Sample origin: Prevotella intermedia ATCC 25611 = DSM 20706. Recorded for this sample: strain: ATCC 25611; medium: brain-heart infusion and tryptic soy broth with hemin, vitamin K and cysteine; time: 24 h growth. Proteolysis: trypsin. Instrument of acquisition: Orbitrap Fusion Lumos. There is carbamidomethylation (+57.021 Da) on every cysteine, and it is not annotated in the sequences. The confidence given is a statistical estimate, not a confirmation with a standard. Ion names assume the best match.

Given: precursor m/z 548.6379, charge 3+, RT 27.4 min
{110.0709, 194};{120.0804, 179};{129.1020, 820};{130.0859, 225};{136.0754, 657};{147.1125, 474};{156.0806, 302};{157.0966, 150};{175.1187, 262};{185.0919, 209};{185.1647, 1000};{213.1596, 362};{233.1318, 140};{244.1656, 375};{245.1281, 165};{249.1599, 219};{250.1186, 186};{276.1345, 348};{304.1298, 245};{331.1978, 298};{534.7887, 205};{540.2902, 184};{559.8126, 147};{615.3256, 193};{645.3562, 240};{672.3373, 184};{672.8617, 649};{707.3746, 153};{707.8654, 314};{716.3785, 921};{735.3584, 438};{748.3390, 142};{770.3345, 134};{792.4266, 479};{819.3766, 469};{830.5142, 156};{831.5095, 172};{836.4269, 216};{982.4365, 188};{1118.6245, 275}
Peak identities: 185.1647 = a2, 716.3785 = y12^2, 129.1020 = y1-18, 672.8617 = y11^2, 147.1125 = y1, 213.1596 = b2, 707.8654 = y12-17^2, 1118.6245 = y9, 130.0859 = y1-17, 615.3256 = y10-18^2, 831.5095 = y6, 707.3746 = y12-18^2, 559.8126 = y9^2
Best candidate: IVSPEGTEWKELKK 90%
PTMs: none
Theoretical neutral mass: 1642.8930 Da
Precursor mass error: -0.7 ppm
Share of listed intensity explained: 45%
Bonds covered: 5 of 13
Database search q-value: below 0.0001
Measured neutral mass: 1642.892 Da